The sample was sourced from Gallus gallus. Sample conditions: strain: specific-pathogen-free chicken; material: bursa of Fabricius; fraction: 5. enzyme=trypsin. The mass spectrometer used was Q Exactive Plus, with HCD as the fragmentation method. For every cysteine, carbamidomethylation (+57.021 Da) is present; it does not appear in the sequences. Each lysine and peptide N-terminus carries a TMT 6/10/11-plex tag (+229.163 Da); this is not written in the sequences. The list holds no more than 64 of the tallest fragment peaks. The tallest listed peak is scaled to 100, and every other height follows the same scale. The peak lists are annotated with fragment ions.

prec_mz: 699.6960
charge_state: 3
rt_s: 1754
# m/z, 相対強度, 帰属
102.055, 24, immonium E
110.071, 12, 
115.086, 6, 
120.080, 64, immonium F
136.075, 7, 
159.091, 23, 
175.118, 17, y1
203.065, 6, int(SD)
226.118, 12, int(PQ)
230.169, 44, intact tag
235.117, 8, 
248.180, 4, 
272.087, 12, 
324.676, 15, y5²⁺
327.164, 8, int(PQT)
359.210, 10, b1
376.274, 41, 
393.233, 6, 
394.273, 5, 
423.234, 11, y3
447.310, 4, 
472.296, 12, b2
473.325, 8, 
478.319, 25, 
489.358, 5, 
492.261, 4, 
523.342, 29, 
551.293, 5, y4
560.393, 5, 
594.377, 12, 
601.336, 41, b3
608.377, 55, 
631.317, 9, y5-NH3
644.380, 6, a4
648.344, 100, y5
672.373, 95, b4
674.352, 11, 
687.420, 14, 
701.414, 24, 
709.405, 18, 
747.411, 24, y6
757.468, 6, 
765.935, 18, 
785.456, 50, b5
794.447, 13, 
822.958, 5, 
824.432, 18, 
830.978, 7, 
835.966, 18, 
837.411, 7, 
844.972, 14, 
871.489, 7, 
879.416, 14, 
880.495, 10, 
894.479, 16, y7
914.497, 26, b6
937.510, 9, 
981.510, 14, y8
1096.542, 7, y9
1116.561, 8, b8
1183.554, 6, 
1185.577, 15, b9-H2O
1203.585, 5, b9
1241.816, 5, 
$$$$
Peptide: EIEAIESDSFVPQTFR
Probability correct: 99%
Error: +1.6 ppm; Matched intensity: 56%; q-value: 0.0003; Source protein: Arginine and serine rich coiled-coil 1 (RSRC1, A0A8V0XA21); Species: Gallus gallus